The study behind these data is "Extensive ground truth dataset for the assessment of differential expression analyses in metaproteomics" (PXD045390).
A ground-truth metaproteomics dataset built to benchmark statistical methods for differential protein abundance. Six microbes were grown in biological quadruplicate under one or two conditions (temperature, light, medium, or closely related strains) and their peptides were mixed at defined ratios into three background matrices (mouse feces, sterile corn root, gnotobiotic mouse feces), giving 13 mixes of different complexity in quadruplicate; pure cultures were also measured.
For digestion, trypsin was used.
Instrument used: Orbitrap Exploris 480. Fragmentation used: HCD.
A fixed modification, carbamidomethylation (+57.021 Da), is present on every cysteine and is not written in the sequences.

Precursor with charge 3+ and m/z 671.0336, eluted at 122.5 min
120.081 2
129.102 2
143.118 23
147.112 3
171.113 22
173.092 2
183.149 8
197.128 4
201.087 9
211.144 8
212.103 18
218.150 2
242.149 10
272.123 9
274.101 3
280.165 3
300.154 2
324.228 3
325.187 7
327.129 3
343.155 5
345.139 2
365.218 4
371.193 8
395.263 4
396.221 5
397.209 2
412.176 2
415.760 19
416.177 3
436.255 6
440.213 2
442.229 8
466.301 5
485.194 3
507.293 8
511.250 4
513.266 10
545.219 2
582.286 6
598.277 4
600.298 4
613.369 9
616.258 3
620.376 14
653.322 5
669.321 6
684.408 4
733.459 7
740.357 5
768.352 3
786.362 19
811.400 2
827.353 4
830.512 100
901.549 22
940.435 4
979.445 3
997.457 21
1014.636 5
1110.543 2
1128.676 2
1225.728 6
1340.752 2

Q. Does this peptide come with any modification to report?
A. Negative.

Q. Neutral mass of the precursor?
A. 2010.079 Da, which is the difference m/z − 1.00728 multiplied by 3.

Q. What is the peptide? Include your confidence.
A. AVAEAASADPNLAPLLAAFAK
How sure: 99%

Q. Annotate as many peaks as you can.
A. 120.081 is F immonium, 129.102 is y1-H2O+, 143.118 is a2+, 147.112 is y1+, 171.113 is b2+, 173.092 is int(AE-CO), 183.149 is int(PL-CO), 201.087 is int(AE), 211.144 is int(PL), 212.103 is int(PN), 218.150 is y2+, 242.149 is b3+, 272.123 is int(AEA), 274.101 is int(SAD), 300.154 is int(VAE), 324.228 is int(PLL), 325.187 is int(PNL), 327.129 is int(DPN), 345.139 is int(ASAD), 365.218 is y3+, 371.193 is b4+, 395.263 is int(LAPL), 396.221 is int(PNLA), 415.760 is y8++, 436.255 is y4+, 440.213 is int(DPNL), 442.229 is b5+, 466.301 is int(PLLAA), 507.293 is y5+, 513.266 is b6+, 582.286 is b7-H2O+, 600.298 is b7+, 613.369 is y12++, 620.376 is y6+, 653.322 is b8-H2O+, 733.459 is y7+, 768.352 is b9-H2O+, 786.362 is b9+, 830.512 is y8+, 901.549 is y9+, 979.445 is b11-H2O+, 997.457 is b11+, 1014.636 is y10+, 1110.543 is b12+, 1128.676 is y11+, 1225.728 is y12+, 1340.752 is y13+

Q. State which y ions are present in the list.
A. y1, y2, y3, y4, y5, y6, y7, y8, y9, y10, y11, y12 and y13.

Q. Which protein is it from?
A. Polysaccharide transport outer membrane protein (pssO, Q1MD27, Rhizobium johnstonii), residues 122 to 142 (not unique: other genes encoding it, 7).

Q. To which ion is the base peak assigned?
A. The signal at m/z 830.512 is annotated y8+: the last 8 residues (PLLAAFAK), charge 1+.

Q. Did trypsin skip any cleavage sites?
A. The peptide contains none.